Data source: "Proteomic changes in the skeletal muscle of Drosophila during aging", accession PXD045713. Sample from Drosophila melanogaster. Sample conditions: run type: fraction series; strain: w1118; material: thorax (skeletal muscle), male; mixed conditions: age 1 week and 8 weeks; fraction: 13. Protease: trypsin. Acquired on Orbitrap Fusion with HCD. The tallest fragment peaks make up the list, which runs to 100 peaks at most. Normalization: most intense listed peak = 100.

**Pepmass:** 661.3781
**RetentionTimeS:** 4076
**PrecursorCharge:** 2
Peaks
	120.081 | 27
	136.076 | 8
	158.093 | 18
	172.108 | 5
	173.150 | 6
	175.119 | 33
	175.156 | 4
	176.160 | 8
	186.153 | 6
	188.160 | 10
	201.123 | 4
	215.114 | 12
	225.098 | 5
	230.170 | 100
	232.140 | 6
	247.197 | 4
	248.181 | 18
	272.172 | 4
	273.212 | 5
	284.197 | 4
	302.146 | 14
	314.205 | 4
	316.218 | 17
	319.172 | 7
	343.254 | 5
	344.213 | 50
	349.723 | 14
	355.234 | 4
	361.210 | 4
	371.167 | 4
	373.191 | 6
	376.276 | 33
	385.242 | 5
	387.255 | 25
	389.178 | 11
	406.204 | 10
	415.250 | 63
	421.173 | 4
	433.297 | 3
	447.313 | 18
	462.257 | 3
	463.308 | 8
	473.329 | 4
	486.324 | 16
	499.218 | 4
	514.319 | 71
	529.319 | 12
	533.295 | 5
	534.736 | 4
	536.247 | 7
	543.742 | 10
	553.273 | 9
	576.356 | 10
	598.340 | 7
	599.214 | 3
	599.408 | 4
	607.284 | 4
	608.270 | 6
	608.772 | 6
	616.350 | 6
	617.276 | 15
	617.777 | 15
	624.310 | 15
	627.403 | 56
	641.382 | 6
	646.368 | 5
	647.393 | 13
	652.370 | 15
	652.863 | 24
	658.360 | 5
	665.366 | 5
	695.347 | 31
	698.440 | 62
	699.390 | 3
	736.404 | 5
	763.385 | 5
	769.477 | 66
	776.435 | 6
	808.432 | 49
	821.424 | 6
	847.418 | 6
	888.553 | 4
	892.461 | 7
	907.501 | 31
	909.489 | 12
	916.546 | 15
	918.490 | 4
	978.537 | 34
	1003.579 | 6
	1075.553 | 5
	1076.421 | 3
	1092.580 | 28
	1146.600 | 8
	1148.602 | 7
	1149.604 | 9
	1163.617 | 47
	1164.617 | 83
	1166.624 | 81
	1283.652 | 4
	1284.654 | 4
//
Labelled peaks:
- 175.119: y1+
- 232.140: y2+
- 319.172: y3+
- 406.204: y4+
- 553.273: y5+
- 624.310: y6+
- 695.347: y7+
- 808.432: y8+
- 907.501: y9+
- 978.537: y10+
- 344.213: b1+
- 415.250: b2+
- 514.319: b3+
- 627.403: b4+
- 698.440: b5+
- 769.477: b6+
- 916.546: b7+
- 1003.579: b8+
- 158.093: y1-NH3+
- 215.114: y2-NH3+
- 302.146: y3-NH3+
- 389.178: y4-NH3+
- 536.247: y5-NH3+
- 607.284: y6-NH3+
- 316.218: a1+
- 387.255: a2+
- 486.324: a3+
- 599.408: a4+
- 888.553: a7+
- 652.370: precursor-H2O++
- 652.863: precursor-NH3++
- 284.197: int AVL
- 355.234: int AVLA
- 120.081: Imm-F
- 230.170: whole tag
Sequence: [TMT6plex]-NAVLAAFSSGR (prob. 99%)
Formula: C55[13C]4H97N16[15N]O17 | Precursor error: +4.8 ppm | Backbone bonds with an ion: 10 of 10 | From protein: Brahma associated protein 55kD (Bap55, Q7K012) | Stretches of unproven order: none